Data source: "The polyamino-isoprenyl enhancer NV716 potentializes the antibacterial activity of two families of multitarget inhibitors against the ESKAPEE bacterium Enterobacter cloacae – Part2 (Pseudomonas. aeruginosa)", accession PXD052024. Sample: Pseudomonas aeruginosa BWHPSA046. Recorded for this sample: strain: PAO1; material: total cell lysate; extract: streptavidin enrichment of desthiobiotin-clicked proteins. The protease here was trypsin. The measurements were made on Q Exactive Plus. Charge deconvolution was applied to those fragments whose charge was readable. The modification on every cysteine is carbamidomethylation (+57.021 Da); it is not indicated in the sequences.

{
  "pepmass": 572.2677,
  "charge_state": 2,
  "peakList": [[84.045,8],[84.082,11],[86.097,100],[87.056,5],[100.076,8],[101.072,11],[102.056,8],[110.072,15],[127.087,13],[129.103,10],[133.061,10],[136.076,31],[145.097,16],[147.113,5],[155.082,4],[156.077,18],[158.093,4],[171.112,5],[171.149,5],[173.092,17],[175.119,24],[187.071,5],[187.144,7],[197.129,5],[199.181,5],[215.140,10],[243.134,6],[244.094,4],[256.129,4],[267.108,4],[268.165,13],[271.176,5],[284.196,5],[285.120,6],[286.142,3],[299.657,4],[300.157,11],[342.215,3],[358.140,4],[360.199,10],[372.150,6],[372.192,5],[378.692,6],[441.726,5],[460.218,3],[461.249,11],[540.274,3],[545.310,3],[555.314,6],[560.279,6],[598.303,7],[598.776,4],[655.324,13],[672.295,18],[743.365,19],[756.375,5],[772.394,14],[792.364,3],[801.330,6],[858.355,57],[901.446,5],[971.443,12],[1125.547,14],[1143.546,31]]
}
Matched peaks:
y1+	156.077
y2+	285.120
y3+	372.150
y6+	672.295
y7+	801.330
y8+	858.355
y9+	971.443
b2+	173.092
b8+	772.394
y2-H2O+	267.108
b2-H2O+	155.082
b3-H2O+	268.165
a2+	145.097
internal LG	171.112
internal GE	187.071
internal TL-CO	187.144
internal TL-H2O	197.129
internal TL	215.140
internal GEV	286.142
internal LGE	300.157
immonium E-H2O	84.045
immonium L/I	86.097
immonium N	87.056
immonium E	102.056
immonium H	110.072
Best candidate: ATLGEVSNSEH
How sure: very strong, 99%
PTMs: none; Calculated mass: 1142.5204 Da; Precursor mass error: +0.4 ppm; Explained intensity: 53%; Bond coverage: 7 of 10; Residues whose order the peaks leave open: A1-T2, V6-N8